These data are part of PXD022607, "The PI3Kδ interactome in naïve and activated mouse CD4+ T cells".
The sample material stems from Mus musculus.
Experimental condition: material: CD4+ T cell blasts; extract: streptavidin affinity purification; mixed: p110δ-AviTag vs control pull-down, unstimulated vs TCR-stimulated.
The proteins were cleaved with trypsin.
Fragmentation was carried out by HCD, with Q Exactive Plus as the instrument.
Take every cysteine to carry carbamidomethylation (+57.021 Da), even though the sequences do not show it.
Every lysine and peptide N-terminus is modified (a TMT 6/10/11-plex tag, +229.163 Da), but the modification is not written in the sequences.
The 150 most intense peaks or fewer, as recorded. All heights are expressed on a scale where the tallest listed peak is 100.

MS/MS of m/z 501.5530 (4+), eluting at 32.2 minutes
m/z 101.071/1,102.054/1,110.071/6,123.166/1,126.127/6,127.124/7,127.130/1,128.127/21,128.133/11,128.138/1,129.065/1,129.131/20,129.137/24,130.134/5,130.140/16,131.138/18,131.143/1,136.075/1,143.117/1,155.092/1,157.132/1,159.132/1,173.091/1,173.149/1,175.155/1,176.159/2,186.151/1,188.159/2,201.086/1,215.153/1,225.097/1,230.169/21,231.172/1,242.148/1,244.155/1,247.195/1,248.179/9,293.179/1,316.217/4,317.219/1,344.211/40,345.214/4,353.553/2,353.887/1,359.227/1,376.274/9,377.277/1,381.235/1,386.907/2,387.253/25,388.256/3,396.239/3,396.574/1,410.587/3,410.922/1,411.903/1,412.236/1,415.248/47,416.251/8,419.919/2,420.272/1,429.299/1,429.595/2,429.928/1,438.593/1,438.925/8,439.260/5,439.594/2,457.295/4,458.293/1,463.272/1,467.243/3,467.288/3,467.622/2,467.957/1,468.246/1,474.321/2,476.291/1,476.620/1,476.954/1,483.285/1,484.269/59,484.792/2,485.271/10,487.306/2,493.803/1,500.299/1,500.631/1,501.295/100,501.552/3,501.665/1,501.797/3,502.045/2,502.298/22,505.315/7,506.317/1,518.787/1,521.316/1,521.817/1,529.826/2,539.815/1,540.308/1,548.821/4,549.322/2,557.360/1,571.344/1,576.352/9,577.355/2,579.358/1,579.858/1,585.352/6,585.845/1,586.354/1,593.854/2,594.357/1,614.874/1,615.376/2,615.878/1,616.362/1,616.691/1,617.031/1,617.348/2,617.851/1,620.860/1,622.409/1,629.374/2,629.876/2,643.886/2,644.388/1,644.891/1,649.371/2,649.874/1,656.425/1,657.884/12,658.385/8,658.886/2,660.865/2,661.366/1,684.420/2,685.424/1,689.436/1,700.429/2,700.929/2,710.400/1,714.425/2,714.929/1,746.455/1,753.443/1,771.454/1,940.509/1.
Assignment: RKWEQAGIAEK, near certain
Molecular formula: C82[13C]12H154N21[15N]3O23
Explained intensity: 37%
Bonds covered: 7 of 10
Residues the ladder does not order: R1-E4
Fragment ions: 376.274: y1, 505.315: y2, 576.352: y3, 689.436: y4, 746.455: y5, 529.826: b4^2, 353.553: b4^3, 593.854: b5^2, 396.239: b5^3, 629.374: b6^2, 419.919: b6^3, 657.884: b7^2, 438.925: b7^3, 714.425: b8^2, 476.620: b8^3, 487.306: y2-H2O, 244.155: y2-H2O^2, 521.316: b4-NH3^2, 620.860: b6-NH3^2, 649.371: b7-NH3^2, 501.552: prec^4, 242.148: int. AGI, 101.071: immonium Q, 102.054: immonium E, 230.169: whole tag, 126.127: reporter, 127.124: reporter, 127.130: reporter, 128.127: reporter, 128.133: reporter, 128.138: reporter, 129.131: reporter, 129.137: reporter, 130.134: reporter, 130.140: reporter, 131.138: reporter, 131.143: reporter, 231.172: whole tag isotope, 353.887: b4^3 isotope, 377.277: y1 isotope, 396.574: b5^3 isotope, 439.260: b7^3 isotope, 439.594: b7^3 2nd isotope, 476.954: b8^3 isotope, 506.317: y2 isotope, 521.817: b4-NH3^2 isotope, 577.355: y3 isotope, 594.357: b5^2 isotope, 629.876: b6^2 isotope, 649.874: b7-NH3^2 isotope, 658.385: b7^2 isotope, 658.886: b7^2 2nd isotope, 714.929: b8^2 isotope